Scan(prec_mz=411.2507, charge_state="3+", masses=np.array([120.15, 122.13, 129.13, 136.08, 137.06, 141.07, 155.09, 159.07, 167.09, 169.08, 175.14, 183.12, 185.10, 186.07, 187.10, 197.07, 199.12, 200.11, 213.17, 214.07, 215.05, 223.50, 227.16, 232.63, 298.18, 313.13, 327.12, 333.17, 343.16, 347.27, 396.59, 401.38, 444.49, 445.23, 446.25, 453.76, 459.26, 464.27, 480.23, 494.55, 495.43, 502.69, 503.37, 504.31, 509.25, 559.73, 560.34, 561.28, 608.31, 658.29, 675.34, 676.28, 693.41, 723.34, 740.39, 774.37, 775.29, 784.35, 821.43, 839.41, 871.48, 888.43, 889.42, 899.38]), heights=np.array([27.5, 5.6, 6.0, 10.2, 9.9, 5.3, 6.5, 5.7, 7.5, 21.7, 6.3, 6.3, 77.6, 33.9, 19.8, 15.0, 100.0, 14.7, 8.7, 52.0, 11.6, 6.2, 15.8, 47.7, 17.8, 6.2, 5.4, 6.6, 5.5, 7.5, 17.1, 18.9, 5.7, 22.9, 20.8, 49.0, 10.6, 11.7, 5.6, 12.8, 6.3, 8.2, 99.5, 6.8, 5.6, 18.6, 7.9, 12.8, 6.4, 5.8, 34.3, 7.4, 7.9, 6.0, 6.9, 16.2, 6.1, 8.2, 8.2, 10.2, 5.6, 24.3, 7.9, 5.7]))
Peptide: LIVNVNDLR[Label:13C(6)15N(4)]R[Label:13C(6)15N(4)], 99%
Formula: C40[13C]12H94N10[15N]8O15
Monoisotopic mass: 1230.7311 Da
Cleavages seen: 7 of 9
Organism: Homo sapiens
Residues whose order the peaks leave open: N6-D7, L8-R9
Annotation:
| m/z | ion |
|---|---|
| 185.10 | y1 |
| 199.12 | a2 |
| 227.16 | b2 |
| 232.63 | y3(2+) |
| 298.18 | a3 |
| 333.17 | y2-H2O |
| 347.27 | y5(2+) |
| 396.59 | y6(2+) |
| 453.76 | y7(2+) |
| 464.27 | y3 |
| 503.37 | y8(2+) |
| 559.73 | y9(2+) |
| 561.28 | y4-H2O |
| 693.41 | y5 |

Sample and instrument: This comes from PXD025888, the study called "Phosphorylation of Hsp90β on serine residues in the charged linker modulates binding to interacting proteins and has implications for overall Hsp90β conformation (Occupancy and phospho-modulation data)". Species sampled: Homo sapiens. The mass spectrometer used for acquisition was Orbitrap Fusion. Expect fragment mass errors of up to 0.5 m/z.